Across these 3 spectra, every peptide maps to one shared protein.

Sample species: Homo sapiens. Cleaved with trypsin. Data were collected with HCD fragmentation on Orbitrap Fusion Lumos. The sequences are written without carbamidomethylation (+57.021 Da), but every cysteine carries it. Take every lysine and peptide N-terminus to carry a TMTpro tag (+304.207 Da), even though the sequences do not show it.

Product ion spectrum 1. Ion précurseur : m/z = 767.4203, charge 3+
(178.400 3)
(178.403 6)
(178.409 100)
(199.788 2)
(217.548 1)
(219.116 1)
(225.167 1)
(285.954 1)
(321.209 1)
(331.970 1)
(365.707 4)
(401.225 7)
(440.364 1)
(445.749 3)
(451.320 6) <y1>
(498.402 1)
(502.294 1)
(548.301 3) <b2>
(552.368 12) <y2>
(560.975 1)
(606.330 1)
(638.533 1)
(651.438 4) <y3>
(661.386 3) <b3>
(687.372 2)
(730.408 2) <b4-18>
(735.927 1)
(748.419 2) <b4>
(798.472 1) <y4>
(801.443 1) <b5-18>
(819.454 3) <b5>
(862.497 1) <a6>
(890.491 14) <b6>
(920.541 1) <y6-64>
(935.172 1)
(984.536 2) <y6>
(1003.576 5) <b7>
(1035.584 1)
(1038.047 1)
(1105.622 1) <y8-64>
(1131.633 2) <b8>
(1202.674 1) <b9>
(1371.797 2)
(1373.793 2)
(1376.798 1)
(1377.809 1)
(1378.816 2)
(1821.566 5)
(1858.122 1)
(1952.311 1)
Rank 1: ENISAAIQANGEM(ox)VTK
Posterior probability: 0.99
Lower-ranked matches: none in contention

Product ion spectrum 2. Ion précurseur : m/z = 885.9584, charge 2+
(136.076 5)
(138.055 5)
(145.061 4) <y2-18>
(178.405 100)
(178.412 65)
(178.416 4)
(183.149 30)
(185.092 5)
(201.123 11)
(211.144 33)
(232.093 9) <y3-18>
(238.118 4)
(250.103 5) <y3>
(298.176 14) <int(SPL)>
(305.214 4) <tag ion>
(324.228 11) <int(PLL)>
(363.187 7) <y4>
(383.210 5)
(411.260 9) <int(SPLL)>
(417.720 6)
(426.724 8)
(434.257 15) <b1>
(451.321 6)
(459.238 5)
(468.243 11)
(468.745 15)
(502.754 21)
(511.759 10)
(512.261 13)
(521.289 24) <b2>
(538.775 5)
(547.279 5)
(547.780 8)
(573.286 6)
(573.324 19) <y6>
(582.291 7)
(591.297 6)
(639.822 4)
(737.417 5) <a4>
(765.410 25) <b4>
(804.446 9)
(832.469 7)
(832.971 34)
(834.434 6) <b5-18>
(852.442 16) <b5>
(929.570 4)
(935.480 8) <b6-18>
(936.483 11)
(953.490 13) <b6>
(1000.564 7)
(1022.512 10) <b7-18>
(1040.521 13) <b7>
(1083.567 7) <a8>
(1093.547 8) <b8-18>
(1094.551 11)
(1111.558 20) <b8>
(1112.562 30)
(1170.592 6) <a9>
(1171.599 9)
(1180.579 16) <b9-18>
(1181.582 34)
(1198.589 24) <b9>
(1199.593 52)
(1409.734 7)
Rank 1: ESPFSTSASPLLSGS
Posterior probability: 0.99
Lower-ranked matches: none in contention

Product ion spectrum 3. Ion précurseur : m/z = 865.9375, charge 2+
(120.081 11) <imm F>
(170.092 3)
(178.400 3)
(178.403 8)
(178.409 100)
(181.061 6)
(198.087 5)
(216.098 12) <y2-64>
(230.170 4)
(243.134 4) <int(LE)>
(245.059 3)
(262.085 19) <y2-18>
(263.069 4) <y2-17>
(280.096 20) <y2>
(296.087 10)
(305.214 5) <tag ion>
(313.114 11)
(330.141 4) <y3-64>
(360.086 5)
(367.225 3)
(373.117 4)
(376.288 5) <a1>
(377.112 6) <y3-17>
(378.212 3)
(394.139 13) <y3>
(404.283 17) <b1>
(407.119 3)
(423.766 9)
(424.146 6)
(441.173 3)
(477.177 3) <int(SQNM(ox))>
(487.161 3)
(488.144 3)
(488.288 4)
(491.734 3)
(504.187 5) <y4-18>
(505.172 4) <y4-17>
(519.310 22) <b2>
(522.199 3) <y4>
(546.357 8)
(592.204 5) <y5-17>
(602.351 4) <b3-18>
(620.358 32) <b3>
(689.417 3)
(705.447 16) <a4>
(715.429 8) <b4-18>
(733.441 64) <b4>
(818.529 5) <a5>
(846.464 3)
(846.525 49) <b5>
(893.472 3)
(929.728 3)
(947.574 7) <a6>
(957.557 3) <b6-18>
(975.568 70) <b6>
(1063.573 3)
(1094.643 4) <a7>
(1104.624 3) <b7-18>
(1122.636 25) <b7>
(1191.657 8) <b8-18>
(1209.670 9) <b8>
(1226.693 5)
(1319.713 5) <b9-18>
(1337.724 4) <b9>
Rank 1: VDTILEFSQNM(ox)N
Posterior probability: 0.99
Lower-ranked matches: none in contention

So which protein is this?
Exportin-1 (XPO1, O14980).

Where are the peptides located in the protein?
VDTILEFSQNMN (63-74), ESPFSTSASPLLSGS (383-397), ENISAAIQANGEMVTK (726-741).

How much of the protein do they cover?
Coverage 4% (43/1071 residues).